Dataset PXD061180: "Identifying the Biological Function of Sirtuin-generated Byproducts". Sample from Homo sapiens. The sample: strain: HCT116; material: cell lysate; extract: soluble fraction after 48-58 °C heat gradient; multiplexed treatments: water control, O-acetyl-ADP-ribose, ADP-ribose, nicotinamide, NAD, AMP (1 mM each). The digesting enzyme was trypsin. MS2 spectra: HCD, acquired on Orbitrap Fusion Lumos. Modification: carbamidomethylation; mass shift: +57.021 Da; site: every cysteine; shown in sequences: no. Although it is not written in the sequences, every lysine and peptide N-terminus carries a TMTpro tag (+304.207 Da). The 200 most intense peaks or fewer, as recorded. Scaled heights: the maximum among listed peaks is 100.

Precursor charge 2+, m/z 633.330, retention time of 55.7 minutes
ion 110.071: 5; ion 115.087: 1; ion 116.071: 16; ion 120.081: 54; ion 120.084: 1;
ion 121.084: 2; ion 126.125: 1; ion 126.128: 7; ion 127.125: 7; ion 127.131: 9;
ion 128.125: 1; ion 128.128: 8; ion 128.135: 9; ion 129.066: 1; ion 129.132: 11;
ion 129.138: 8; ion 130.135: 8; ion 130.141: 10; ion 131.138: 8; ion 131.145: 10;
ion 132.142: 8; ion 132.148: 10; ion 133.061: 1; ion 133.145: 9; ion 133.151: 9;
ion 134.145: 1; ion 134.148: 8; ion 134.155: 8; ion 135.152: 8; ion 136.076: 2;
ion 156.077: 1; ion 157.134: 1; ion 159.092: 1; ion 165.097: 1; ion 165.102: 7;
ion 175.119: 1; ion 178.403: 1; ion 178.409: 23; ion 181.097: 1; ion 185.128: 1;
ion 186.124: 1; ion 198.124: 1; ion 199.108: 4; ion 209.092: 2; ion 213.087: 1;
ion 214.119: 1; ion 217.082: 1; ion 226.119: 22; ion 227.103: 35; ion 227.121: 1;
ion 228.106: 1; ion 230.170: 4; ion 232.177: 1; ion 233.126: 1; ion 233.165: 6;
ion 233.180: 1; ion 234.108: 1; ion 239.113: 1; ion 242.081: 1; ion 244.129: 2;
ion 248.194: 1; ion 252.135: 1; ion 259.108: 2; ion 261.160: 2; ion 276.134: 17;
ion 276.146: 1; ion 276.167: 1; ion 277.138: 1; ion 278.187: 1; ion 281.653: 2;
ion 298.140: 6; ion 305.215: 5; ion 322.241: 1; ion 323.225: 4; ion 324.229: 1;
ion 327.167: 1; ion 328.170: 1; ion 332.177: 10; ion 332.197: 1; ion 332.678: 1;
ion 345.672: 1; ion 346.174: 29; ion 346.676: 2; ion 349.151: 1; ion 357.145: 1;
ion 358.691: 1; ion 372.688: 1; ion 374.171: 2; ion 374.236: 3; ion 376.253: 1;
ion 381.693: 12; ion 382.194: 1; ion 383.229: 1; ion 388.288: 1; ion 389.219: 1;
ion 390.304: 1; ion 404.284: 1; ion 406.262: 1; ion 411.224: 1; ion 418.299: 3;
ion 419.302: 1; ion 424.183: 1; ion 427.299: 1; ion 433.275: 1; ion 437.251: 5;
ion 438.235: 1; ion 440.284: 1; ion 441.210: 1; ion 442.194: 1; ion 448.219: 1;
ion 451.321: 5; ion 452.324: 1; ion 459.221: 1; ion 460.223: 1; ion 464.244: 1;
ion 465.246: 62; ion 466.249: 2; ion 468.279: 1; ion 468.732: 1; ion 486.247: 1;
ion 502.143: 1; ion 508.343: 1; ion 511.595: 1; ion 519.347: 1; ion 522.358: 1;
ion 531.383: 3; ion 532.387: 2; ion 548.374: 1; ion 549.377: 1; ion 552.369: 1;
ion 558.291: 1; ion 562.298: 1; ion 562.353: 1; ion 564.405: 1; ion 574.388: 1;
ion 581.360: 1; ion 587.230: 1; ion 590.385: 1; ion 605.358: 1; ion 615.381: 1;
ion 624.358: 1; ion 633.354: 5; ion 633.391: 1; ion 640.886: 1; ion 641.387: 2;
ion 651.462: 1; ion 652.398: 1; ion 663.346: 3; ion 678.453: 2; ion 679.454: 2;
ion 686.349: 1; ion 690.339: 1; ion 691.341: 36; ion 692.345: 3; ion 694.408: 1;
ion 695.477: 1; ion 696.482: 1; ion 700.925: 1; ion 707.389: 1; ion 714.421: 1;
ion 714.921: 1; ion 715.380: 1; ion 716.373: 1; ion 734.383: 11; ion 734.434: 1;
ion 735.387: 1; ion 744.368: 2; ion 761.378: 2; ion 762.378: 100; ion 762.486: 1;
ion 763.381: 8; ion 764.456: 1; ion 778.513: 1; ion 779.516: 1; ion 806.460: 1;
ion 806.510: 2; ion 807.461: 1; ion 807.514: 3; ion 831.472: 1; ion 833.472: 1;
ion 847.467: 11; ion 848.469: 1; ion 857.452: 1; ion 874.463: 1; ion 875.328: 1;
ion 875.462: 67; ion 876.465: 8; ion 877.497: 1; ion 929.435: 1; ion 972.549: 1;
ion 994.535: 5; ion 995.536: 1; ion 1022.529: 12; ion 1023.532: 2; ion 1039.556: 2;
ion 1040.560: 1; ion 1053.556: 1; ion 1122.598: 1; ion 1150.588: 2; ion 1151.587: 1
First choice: CPEALFQP
Conf.: 65%
Also possible: CPEAIFQP (35%)
The sequence fits with Ile and with Leu.
Precursor neutral mass: 1264.645 Da
Fragment assignments for the leading candidate: y1 (116.07); immonium F (120.08); immonium F 13C (121.08); reporter (126.13); reporter (126.13); reporter (127.13); reporter (127.13); reporter (128.13); reporter (128.13); reporter (128.14); reporter (129.13); reporter (129.14); reporter (130.14); reporter (130.14); reporter (131.14); reporter (131.15); reporter (132.14); reporter (132.15); reporter (133.15); reporter (133.15); reporter (134.15); reporter (134.15); reporter (134.16); reporter (135.15); internal AL-CO (157.13); internal AL (185.13); y2-H2O (226.12); y2-NH3 (227.10); y2-H2O 13C (227.12); y2-NH3 13C (228.11); internal LF-CO (233.17); y2 (244.13); internal LF (261.16); internal FQ (276.13); internal FQ 13C (277.14); internal PEA (298.14); tag ion (305.22); internal ALF (332.20); y3-NH3 (374.17); internal LFQ (389.22); internal PEAL (411.22); a1 (437.25); b1 (465.25); b1 13C (466.25); y5-NH3 (558.29); b2 (562.30); a3 (663.35); y6-H2O (686.35); b3 (691.34); b3 13C (692.35); a4 (734.38); a4 13C (735.39); b4-H2O (744.37); b4 (762.38); b4 13C (763.38); a5 (847.47); a5 13C (848.47); b5-H2O (857.45); b5 (875.46); b5 13C (876.47); a6 (994.54); a6 13C (995.54); b6 (1022.53); b6 13C (1023.53); a7 (1122.60); b7 (1150.59); b7 13C (1151.59)